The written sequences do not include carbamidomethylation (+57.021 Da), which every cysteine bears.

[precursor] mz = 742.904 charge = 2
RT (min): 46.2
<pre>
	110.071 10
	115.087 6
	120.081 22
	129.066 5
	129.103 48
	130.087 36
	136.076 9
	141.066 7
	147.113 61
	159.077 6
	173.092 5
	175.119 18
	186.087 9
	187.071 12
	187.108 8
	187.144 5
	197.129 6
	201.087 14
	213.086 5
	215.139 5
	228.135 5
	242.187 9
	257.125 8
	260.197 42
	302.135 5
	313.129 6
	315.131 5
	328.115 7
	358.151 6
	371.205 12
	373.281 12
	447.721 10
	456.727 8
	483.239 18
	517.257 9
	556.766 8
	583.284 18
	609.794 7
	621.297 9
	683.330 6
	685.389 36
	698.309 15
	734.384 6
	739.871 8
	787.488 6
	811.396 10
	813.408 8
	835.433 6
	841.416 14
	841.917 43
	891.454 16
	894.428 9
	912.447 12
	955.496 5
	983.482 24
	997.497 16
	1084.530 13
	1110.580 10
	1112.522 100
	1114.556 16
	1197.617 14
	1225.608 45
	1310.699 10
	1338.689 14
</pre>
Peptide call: DVRPDDLTAEIIK, 0.99
Mods: none
Formula: C64H109N17O23
Calculated monoisotopic mass: 1483.7882 Da
Explained intensity: 68%
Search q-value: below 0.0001
Precursor neutral mass: 1483.793 Da
Order not fixed by the main ion series: V2-R3, P4-D5
Explained peaks: 1112.522 is b10; 147.113 is y1; 129.103 is y1-H2O; 1225.608 is b11; 260.197 is y2; 685.389 is y12++; 130.087 is y1-NH3; 983.482 is b9; 583.284 is b5; 483.239 is b9-H2O++; 698.309 is b6; 1197.617 is a11; 1338.689 is b12; 201.087 is int(AE); 1084.530 is a10; 373.281 is y3; 912.447 is b8; 371.205 is b3; 447.721 is b8-H2O++; 811.396 is b7; 1310.699 is a12; 894.428 is b8-H2O; 242.187 is y2-H2O; 187.108 is a2; 456.727 is b8++; 556.766 is b10++; 328.115 is int(PDD); 197.129 is int(LT-H2O); 787.488 is y7; 734.384 is p-NH3++; 173.092 is int(TA); 187.144 is int(LT-CO); 215.139 is int(LT); 302.135 is int(TAE); 213.086 is int(PD)

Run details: Sample source (organism): Streptomyces peucetius subsp. caesius. Proteolysis: trypsin. Fragmentation was carried out by HCD, with Q Exactive HF as the instrument.